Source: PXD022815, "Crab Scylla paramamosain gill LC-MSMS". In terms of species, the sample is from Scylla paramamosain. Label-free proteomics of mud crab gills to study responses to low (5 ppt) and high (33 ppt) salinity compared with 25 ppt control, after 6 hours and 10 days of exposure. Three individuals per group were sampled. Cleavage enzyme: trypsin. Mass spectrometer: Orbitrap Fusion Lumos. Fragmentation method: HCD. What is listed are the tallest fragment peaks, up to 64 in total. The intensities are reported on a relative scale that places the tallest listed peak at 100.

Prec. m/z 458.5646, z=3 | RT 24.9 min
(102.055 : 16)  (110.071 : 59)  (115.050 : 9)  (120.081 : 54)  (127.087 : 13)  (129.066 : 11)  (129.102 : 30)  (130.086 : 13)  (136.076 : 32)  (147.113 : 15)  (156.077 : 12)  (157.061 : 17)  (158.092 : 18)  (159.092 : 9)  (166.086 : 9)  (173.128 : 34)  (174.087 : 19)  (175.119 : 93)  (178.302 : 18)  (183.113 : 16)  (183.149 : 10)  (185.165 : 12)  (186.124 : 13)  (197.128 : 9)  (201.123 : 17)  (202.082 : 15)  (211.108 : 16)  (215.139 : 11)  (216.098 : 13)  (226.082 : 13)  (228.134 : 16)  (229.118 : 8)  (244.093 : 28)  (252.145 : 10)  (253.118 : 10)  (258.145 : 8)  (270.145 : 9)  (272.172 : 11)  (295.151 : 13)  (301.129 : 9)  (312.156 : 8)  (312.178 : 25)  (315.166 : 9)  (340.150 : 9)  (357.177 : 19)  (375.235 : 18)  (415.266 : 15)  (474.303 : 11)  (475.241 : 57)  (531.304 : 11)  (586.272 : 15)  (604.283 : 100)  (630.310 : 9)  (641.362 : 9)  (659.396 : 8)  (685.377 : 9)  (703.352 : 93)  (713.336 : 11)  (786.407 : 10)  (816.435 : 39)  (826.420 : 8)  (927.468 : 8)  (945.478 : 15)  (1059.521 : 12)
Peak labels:
604.283  y_4+
703.352  y_5+
175.119  y_1+
110.071  Imm-H
475.241  y_3+
816.435  y_6+
173.128  internal SL-CO
136.076  Imm-Y
244.093  internal NE
312.178  y_2+
174.087  a_2+
357.177  internal LNE
158.092  y_1-NH3+
201.123  internal SL
211.108  internal VE-H2O
228.134  internal LN
102.055  Imm-E
183.113  internal SL-H2O
586.272  y_4-H2O+
202.082  b_2+
945.478  y_7+
295.151  y_2-NH3+
226.082  internal NE-H2O
216.098  internal NE-CO
1059.521  y_8+
315.166  b_3+
301.129  internal YH
927.468  y_7-H2O+
229.118  internal VE
Assignment: NSLNELVEYHR
Probability: 99%
Calculated monoisotopic mass: 1372.6735 Da
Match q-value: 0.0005
Order not shown by the fragments: N1-S2